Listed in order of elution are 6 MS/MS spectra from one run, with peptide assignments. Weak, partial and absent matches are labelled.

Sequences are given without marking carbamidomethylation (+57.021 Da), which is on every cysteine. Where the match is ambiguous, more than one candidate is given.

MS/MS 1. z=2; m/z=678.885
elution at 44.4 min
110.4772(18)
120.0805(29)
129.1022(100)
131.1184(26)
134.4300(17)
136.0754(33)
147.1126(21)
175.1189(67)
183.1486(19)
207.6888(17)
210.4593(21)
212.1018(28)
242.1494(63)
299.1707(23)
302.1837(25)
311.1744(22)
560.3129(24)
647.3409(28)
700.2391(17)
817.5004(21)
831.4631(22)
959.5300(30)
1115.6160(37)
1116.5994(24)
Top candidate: IQGVQALSGTGGLR
Confidence: 99%
PTMs: none | Intensity explained: 40% | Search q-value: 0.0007 | From protein: Aspartate aminotransferase (PTTT1_LOCUS37466, A0A8J9X9Q8)
Fragment annotation:
175.1189 → y1
242.1494 → b2
299.1707 → b3
560.3129 → y6
647.3409 → y7
831.4631 → y9
959.5300 → y10
1115.6160 → y12

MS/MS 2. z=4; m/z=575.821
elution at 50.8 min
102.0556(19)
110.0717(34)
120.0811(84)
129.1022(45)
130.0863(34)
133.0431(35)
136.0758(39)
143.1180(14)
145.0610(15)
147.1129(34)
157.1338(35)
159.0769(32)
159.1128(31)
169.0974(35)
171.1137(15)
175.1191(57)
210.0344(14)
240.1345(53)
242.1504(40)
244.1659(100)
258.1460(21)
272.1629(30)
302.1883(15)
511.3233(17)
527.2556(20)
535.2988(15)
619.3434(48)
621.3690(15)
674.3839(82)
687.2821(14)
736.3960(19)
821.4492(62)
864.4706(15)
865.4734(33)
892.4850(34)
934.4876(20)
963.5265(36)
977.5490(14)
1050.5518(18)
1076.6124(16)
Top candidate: LQVVAVEPTESAVLSGGKPGPHK
Confidence: 90%
PTMs: none | Intensity explained: 22% | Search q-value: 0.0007 | From protein: Cysteine synthase (CysK, B7S487)
Fragment annotation:
102.0556 → imm. E
110.0717 → imm. H
129.1022 → y1-18
130.0863 → y1-17
147.1129 → y1
242.1504 → b2
511.3233 → b5
535.2988 → y5
864.4706 → y9
977.5490 → y10
1076.6124 → y11

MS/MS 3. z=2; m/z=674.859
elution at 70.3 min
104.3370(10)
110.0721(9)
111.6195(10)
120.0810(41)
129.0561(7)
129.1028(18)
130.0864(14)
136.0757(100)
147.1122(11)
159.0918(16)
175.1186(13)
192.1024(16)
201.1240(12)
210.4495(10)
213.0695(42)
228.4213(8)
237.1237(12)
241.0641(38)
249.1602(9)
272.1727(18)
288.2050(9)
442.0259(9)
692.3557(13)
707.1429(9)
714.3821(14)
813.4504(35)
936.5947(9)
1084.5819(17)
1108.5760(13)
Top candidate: YTSAIVEALEPR
Confidence: 90%
PTMs: none | Intensity explained: 36% | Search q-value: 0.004 | From protein: Uncharacterized protein (PTTT1_LOCUS50149, A0A8J9XCI6)
Fragment annotation:
136.0757 → imm. Y
175.1186 → y1
237.1237 → a2
272.1727 → y2
714.3821 → y6
813.4504 → y7

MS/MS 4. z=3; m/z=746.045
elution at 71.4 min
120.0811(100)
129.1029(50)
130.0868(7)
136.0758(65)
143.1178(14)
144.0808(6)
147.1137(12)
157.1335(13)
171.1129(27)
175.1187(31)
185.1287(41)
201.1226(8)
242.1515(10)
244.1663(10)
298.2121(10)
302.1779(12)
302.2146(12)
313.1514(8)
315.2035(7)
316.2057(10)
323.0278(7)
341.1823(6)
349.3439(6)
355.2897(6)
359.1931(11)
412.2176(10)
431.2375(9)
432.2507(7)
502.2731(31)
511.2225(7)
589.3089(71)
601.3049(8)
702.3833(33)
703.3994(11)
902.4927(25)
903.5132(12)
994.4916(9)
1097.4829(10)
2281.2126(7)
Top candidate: GLAPSQVSSGDTSFSLLSAQQR
Confidence: 90%
PTMs: none | Intensity explained: 58% | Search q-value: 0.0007 | From protein: Uncharacterized protein (PHATRDRAFT_48972, B7G927)
Fragment annotation:
120.0811 → imm. F
143.1178 → a2
157.1335 → LA-28 internal
171.1129 → b2
175.1187 → y1
185.1287 → LA internal
201.1226 → SL internal
242.1515 → b3
313.1514 → PSQ internal
412.2176 → PSQV internal
431.2375 → y3
502.2731 → y4
589.3089 → y5
702.3833 → y6
902.4927 → y8

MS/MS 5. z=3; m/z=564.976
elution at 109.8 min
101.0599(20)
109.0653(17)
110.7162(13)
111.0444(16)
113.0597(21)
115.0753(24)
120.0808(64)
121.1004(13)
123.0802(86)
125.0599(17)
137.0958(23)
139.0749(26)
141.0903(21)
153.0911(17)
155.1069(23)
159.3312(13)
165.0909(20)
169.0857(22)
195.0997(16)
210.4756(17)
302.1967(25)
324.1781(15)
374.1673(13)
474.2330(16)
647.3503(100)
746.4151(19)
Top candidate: AAM[+15.9949]LAVAGFVVPEFVR
Confidence: 60%
Fragment annotation:
120.0808 → imm. F
324.1781 → y5^2
474.2330 → b5
647.3503 → y5
746.4151 → y6

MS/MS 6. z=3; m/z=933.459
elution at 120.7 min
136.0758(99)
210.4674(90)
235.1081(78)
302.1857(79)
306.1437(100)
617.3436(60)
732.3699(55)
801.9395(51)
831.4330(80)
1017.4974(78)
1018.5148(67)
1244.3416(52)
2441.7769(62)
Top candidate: YAALPYPDDTVLAEYVWVDAVGNTR
Confidence: 90%
PTMs: none | Intensity explained: 58% | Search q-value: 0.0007 | From protein: Uncharacterized protein (PTTT1_LOCUS15413, A0A8J9TA02)
Fragment annotation:
136.0758 → imm. Y
235.1081 → b2
306.1437 → b3
617.3436 → y6
732.3699 → y7
831.4330 → y8
1017.4974 → y9

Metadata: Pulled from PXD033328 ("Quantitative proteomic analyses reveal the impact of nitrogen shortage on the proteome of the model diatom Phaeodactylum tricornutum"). The sample comes from Phaeodactylum tricornutum. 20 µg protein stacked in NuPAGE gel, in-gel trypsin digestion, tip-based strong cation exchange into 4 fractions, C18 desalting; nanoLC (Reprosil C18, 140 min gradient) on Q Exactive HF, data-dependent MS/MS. Experimental condition: strain: Pt1 CCMP2561; material: cells; time: 7 days. The peptides come from proteins digested with trypsin. The measurements used Q Exactive HF as the mass spectrometer and HCD for fragmentation.